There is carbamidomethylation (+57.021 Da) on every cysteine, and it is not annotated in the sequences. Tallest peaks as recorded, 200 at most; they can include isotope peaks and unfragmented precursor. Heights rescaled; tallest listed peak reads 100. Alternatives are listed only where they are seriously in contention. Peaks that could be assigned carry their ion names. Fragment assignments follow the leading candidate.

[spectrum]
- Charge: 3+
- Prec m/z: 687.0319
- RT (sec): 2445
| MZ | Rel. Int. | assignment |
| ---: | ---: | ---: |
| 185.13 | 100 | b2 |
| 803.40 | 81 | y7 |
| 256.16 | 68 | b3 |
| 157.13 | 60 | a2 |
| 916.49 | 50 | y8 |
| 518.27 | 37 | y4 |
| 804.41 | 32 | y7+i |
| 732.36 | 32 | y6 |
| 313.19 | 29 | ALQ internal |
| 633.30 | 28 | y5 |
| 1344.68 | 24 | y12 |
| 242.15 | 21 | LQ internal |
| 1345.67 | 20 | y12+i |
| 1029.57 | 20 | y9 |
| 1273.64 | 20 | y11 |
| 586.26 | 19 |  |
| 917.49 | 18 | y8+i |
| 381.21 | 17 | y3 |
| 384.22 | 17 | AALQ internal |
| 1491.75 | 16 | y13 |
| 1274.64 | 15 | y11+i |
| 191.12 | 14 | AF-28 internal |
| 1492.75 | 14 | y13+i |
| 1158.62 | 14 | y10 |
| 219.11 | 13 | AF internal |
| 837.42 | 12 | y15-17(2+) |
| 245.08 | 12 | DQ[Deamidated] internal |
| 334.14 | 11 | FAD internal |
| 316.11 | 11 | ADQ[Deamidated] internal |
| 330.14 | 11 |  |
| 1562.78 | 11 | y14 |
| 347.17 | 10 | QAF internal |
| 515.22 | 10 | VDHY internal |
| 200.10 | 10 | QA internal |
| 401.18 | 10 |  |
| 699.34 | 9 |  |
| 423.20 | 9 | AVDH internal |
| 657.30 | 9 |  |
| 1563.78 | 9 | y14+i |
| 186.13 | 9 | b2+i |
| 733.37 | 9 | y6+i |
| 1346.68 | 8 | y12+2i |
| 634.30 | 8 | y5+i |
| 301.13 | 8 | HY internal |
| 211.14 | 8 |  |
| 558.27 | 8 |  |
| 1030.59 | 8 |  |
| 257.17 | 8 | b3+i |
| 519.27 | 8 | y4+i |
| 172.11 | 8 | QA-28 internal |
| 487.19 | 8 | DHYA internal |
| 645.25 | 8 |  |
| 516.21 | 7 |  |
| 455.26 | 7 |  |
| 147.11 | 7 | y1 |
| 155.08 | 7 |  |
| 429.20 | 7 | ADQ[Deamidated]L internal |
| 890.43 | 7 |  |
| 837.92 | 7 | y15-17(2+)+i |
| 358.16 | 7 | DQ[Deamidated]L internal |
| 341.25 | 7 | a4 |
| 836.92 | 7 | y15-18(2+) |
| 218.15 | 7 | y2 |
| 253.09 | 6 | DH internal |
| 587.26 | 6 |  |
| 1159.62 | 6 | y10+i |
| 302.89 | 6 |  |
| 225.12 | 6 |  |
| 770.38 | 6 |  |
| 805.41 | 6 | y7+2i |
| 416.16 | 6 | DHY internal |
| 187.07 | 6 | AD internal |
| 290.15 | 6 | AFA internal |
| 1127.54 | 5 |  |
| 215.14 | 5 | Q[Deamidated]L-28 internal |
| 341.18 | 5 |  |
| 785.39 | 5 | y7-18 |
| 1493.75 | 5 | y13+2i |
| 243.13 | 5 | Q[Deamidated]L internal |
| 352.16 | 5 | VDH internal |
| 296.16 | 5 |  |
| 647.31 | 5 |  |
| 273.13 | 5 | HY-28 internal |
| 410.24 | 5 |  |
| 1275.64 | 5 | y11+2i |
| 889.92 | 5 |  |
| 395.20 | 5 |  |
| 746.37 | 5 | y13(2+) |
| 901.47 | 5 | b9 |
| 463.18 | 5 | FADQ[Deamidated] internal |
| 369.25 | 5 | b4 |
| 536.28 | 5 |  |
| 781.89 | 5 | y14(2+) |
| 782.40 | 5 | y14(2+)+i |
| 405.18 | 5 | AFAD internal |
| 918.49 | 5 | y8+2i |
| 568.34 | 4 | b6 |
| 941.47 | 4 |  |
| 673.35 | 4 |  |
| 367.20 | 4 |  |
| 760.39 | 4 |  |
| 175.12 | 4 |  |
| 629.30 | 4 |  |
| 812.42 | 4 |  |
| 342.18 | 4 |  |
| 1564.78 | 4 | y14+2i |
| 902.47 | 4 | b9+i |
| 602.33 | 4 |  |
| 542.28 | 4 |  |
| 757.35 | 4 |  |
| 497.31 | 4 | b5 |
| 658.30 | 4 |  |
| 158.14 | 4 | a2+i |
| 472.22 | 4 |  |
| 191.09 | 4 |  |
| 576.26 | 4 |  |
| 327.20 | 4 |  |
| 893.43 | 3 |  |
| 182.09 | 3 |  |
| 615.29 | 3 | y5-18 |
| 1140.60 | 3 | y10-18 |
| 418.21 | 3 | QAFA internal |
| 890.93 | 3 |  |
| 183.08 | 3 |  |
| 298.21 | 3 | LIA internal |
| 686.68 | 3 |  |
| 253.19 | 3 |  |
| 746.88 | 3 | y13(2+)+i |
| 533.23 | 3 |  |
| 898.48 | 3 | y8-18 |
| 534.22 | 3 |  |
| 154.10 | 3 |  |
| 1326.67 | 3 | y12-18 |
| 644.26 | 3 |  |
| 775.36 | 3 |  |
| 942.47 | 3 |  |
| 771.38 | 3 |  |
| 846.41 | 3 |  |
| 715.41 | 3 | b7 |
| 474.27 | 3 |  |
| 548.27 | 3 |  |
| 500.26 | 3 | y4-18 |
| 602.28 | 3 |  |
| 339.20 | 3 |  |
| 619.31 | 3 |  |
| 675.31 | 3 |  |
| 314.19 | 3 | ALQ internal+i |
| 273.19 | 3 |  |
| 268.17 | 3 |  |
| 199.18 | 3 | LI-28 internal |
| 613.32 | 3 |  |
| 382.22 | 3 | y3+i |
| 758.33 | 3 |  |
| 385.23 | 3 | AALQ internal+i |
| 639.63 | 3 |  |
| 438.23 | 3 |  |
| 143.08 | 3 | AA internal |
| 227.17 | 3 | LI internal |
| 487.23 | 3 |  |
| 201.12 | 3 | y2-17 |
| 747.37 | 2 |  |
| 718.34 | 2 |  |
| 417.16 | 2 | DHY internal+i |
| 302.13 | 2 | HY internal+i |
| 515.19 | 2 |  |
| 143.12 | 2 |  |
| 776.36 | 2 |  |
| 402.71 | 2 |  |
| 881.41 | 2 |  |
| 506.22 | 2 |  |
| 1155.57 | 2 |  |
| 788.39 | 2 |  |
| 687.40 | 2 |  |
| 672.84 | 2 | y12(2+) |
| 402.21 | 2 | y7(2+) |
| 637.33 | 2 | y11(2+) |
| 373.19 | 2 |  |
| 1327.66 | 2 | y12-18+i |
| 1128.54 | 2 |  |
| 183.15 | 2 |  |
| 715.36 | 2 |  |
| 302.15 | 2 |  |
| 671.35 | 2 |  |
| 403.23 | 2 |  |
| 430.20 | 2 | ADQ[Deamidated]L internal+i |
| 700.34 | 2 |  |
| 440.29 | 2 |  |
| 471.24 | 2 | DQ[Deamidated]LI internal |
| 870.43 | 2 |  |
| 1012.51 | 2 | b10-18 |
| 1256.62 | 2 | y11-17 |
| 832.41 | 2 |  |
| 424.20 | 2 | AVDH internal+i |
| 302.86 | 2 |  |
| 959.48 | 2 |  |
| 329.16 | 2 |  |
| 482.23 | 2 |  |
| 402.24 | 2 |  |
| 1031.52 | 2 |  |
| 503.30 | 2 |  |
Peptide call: IAALQAFADQ[Deamidated]LIAVDHYAK (high, 99%)
Molecular formula: C95H147N23O28; Error: -2.3 ppm; Explained intensity: 75%; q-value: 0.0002; From protein: Spectrin alpha chain, non-erythrocytic 1 (Sptan1, P16546); Position in protein: 1501-1519; Observed mass: 2058.074 Da; Order not fixed by the main ion series: I1-A2

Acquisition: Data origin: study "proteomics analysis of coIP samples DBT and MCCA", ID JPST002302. The sample was sourced from Mus musculus. Sample details: genotype: wild type; treatment: anti-MCCA antibody pull-down. The digest was prepared with trypsin. Recorded with HCD fragmentation (instrument: Q Exactive).